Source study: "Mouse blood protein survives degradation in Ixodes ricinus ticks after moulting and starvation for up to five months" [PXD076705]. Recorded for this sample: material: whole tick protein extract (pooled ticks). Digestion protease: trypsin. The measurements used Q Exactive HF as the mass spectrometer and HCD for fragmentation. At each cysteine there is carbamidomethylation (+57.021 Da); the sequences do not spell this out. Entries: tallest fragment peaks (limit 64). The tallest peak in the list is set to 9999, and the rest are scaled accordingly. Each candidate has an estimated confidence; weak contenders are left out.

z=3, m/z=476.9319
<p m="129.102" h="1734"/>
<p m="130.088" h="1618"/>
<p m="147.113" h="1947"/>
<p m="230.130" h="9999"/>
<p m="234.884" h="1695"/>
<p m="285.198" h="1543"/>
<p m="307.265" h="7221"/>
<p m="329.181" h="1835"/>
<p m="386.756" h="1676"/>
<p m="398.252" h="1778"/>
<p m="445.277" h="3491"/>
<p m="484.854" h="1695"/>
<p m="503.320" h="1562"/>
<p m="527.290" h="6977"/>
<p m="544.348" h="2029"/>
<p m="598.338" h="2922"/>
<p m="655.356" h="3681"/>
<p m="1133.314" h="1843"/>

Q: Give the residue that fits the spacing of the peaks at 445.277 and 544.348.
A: The observed gap, 99.071, agrees with the residue mass of valine (V), 99.068.

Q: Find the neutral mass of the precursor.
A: Multiplying (m/z − 1.00728) by 3 gives a neutral mass of 1427.774 Da.

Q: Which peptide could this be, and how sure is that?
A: RIQEAGTEVVQAK [secure]

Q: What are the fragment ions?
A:
  147.113 y1
  445.277 y4
  544.348 y5
  398.252 b3
  527.290 b4
  598.338 b5
  655.356 b6
  129.102 y1-H2O
  130.088 y1-NH3
  329.181 y3-NH3